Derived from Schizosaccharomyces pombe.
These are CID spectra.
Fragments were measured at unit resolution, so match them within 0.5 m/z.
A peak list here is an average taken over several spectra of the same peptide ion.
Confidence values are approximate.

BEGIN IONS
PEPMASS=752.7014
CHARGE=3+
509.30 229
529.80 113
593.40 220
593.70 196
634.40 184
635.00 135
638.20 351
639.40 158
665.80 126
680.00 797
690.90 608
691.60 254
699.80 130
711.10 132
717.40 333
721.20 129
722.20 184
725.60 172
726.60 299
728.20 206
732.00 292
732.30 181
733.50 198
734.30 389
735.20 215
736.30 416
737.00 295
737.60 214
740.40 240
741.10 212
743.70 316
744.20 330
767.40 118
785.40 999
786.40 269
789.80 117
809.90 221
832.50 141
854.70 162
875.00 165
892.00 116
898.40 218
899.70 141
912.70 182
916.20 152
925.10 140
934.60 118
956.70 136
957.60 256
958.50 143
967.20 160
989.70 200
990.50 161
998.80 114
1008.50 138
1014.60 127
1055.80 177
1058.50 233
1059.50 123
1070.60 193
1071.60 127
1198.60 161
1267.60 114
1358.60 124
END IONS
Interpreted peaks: y5 509.30 | y6 638.20 | y7 785.40 | y8 898.40 | y9 1058.50 | y9 2+ 529.80 | y10 2+ 593.70 | y14 2+ 832.50 | y17 2+ 967.20 | b6 593.40 | b9 957.60 | b10 1070.60 | b11 1198.60 | b12 1358.60 | b12 2+ 680.00 | b13 2+ 736.30 | b14 2+ 809.90 | b16 2+ 925.10 | b17 2+ 998.80 | b19 2+ 1055.80 | y7-H2O 767.40 | y7 iso1 786.40 | b9 iso1 958.50 | y9 iso1 1059.50 | b10 iso1 1071.60
Call: IPILGVC(cam)M(ox)GLQC(cam)IFETM(ox)GGK
Confidence in the match: 99%
Explained intensity: 44%